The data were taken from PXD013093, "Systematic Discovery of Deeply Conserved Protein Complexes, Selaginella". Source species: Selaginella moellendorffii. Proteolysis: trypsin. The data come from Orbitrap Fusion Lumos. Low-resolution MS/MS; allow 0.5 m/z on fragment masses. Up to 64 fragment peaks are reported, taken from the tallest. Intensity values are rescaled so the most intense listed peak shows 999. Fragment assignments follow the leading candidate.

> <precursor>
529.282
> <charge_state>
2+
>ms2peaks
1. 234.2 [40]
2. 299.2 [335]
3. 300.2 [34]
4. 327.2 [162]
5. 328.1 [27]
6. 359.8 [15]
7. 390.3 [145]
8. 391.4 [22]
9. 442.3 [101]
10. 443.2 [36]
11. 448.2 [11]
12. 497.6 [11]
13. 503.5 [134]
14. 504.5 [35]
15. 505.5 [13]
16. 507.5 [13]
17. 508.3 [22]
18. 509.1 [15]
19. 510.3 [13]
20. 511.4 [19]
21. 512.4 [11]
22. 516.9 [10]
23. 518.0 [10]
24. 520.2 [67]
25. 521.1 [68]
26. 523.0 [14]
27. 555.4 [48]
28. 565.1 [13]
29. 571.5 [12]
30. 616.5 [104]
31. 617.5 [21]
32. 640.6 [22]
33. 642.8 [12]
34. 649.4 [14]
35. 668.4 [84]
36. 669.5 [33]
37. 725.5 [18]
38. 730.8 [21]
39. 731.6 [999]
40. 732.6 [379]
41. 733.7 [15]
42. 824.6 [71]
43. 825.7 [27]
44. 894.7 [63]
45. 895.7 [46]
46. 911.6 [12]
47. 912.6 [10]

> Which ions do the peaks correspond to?
y7 at 731.6, y7 isotope at 732.6, a2 at 299.2, b2 at 327.2, y4 at 390.3, y5 at 503.5, y6 at 616.5, b3 at 442.3, b5 at 668.4, b7 at 824.6, y8 at 894.7, b4 at 555.4, y8 isotope at 895.7, y2 at 234.2, b3 isotope at 443.2, y5 isotope at 504.5, b5 isotope at 669.5, b7 isotope at 825.7, y4 isotope at 391.4, y6 isotope at 617.5

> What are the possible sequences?
YYDILGVSK (0.99)

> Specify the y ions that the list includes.
y2, y4, y5, y6, y7 and y8.

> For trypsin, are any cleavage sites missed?
Missed cleavages: none.